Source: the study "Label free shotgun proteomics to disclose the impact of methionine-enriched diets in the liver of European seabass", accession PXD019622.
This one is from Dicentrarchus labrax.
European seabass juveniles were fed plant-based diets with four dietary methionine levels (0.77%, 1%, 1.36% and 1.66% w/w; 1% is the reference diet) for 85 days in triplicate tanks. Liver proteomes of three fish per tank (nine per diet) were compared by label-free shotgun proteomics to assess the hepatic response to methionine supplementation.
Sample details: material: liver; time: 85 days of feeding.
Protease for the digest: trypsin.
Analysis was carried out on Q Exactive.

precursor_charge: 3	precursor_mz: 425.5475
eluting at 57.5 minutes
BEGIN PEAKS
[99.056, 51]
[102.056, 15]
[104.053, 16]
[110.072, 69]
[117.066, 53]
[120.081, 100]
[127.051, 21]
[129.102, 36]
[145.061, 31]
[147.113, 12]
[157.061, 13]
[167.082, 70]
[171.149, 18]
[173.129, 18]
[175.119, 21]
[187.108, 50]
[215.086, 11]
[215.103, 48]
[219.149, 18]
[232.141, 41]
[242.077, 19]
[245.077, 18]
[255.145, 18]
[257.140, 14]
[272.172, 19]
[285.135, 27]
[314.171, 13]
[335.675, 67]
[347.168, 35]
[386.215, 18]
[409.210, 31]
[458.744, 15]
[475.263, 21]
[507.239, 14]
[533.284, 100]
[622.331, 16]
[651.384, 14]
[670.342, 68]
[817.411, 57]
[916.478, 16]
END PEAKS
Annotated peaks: 175.119 = y1, 272.172 = y2, 386.215 = y3, 533.284 = y4, 670.342 = y5, 335.675 = y5++, 817.411 = y6, 409.210 = y6++, 916.478 = y7, 458.744 = y7++, 145.061 = b2, 255.145 = y2-NH3, 127.051 = b2-H2O, 242.077 = b3-H2O, 117.066 = a2, 187.108 = int DV-CO, 215.103 = int DV, 257.140 = int FH-CO, 285.135 = int FH, 314.171 = int DVV, 110.072 = Imm-H, 120.081 = Imm-F
Peptide candidates: {"GSDVVFHFNPR": 0.99}
Molecular formula: C58H83N17O16 | Theoretical neutral mass: 1273.6204 Da | Mass error: +0.2 ppm | Explained intensity: 67% | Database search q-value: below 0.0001 | Protein: Galectin (lgals3a, A0A8C4IQQ3) | Protein positions: 286-296 | Species: Dicentrarchus labrax | Order taken from the database: G1-S2, D3-V4